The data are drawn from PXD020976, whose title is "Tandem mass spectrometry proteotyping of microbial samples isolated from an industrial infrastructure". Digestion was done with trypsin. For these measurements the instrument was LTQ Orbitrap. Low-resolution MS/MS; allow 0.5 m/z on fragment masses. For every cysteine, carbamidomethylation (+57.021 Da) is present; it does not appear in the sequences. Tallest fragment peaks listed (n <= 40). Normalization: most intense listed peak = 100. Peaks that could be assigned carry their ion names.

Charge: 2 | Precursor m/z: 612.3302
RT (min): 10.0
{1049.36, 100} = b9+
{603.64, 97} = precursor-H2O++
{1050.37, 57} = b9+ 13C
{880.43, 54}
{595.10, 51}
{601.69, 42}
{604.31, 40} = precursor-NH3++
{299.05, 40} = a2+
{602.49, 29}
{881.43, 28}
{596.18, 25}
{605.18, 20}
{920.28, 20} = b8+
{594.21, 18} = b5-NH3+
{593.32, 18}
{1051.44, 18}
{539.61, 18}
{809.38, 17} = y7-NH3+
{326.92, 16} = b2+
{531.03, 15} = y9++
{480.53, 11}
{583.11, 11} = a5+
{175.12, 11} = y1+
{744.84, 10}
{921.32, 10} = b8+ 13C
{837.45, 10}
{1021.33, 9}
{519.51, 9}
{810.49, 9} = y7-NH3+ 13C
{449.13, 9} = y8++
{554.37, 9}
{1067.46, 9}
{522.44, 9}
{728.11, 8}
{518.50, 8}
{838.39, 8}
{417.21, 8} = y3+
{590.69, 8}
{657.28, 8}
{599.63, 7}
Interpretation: YYAGRPVIER (confidence 98%)
Modified residues: none; Calculated monoisotopic mass: 1222.6459 Da; Precursor mass error: -0.0 ppm; Intensity explained: 53%; Cleavages seen: 5 of 9; Neutral mass: 1222.646 Da; Order not shown by the fragments: A3-V7